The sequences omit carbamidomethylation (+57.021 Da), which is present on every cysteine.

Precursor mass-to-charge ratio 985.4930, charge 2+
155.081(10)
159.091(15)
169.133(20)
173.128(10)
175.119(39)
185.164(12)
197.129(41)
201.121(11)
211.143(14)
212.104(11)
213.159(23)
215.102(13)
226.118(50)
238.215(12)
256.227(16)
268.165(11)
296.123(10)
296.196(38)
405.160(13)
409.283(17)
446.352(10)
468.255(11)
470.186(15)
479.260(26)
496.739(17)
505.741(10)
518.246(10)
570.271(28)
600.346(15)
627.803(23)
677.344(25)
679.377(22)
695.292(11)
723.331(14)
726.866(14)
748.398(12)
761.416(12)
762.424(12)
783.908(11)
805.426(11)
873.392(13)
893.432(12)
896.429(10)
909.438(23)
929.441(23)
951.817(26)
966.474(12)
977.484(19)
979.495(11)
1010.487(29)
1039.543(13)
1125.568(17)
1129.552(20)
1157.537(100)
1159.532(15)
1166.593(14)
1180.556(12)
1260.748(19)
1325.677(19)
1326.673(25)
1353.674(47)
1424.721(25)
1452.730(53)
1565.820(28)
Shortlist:
* RMPTFFETFPVVLVDGD: 80%
Fragment matches:
mz,ion
1157.537,b9+
1452.730,b12+
1353.674,b11+
296.196,int(PVV)
1010.487,b8+
570.271,b9-H2O++
1565.820,b13+
1326.673,a11+ iso1
677.344,b11++
627.803,b10++
909.438,b7+
1129.552,a9+
1325.677,a11+
409.283,int(PVVL)
496.739,b8-H2O++
723.331,int(PTFFET)
726.866,b12++
405.160,y4+
505.741,b8++
518.246,y5+

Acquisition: The sample originates from Nicotiana benthamiana. Sample details: material: leaf; treatment: biotin labelling; time: 2 h; extract: streptavidin enrichment of biotinylated proteins. Proteins were cut into peptides with trypsin. For these measurements the instrument was Q Exactive and fragmentation was done by HCD.